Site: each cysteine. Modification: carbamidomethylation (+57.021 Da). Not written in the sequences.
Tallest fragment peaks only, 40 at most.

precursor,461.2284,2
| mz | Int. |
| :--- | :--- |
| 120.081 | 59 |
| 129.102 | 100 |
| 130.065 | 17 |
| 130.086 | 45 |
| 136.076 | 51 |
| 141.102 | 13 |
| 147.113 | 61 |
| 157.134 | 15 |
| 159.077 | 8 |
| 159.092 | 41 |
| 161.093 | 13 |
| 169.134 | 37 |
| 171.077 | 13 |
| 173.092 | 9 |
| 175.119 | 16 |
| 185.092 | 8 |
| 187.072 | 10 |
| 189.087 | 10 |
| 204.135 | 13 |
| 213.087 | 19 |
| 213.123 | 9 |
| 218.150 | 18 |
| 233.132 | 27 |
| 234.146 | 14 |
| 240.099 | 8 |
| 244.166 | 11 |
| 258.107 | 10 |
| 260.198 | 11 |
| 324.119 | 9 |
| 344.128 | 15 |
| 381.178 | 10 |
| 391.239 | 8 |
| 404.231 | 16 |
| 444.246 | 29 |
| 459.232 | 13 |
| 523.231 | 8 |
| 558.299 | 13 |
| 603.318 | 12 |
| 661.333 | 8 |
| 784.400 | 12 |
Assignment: M[Oxidation]IEQWAK, probability 99%
Chemical formula: C41H64N10O12S
Monoisotopic mass: 920.4426 Da
Explained intensity: 39%
Cleavages seen: 4 of 6
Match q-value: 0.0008
Protein: Uncharacterized protein TP-0789 domain-containing protein (TDE_2703, Q73J73)
Observed mass: 920.442 Da
Assignments: 129.102 y1-H2O | 147.113 y1 | 130.086 y1-NH3 | 159.092 imm(W) | 233.132 a2 | 218.150 y2 | 404.231 y3 | 661.333 y5

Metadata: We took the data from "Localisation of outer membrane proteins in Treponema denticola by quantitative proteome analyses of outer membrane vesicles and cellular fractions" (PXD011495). Source species: Treponema denticola ATCC 35405. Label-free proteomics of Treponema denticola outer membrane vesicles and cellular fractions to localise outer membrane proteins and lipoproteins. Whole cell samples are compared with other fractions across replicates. The sample: strain: ATCC 35405. The protease here was trypsin. Instrument: Q Exactive; fragmentation: HCD.